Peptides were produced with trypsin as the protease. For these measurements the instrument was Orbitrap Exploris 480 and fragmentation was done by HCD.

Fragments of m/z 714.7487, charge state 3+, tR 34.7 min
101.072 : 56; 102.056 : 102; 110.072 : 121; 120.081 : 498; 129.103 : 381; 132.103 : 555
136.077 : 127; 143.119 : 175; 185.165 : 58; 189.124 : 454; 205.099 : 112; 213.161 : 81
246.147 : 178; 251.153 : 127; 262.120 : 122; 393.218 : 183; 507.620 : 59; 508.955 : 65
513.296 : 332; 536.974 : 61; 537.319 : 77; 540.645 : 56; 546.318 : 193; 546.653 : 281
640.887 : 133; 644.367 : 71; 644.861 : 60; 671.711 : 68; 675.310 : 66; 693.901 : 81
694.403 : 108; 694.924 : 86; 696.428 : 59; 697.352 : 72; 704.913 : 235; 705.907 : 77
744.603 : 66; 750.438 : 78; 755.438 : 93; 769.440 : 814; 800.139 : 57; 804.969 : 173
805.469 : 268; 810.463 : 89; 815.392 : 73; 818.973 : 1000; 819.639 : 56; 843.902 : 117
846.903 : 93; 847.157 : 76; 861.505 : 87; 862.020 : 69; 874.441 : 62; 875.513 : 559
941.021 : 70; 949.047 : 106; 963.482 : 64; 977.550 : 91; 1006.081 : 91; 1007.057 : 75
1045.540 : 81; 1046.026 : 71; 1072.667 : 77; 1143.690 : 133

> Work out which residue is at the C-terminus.
The residue is leucine or isoleucine (L/I).

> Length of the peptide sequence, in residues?
20 residues.

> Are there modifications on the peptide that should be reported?
No, there is none to report.

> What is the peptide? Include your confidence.
  IHSVRLPGLVAHQEVIFGGL (confident)

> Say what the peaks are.
132.103 y1 +L
189.124 y2 +G
246.147 y3 +G
393.218 y4 +F
251.153 b2 +IH
1072.667 b10
1143.690 b11 +A
640.887 b12(2+) +H
704.913 b13(2+) +Q
769.440 b14(2+) +E
818.973 b15(2+) +V
875.513 b16(2+) +I
949.047 b17(2+) +F
977.550 b18(2+) +G
1006.081 b19(2+) +G
810.463 b15-NH3(2+)
185.165 LV-CO internal
205.099 FG internal
213.161 LV internal
262.120 FGG internal
101.072 imm. Q
102.056 imm. E
110.072 imm. H
120.081 imm. F

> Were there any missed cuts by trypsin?
It contains 1, located after R5.

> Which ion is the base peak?
That's b15(2+) at m/z 818.973, in other words the first 15 residues (IHSVRLPGLVAHQEV), charge 2+.

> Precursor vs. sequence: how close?
With a calculated m/z of 714.7443, the error comes to +6.2 ppm.

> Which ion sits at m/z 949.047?
That peak, m/z 949.047, is b17(2+): the first 17 residues (IHSVRLPGLVAHQEVIF), charge 2+.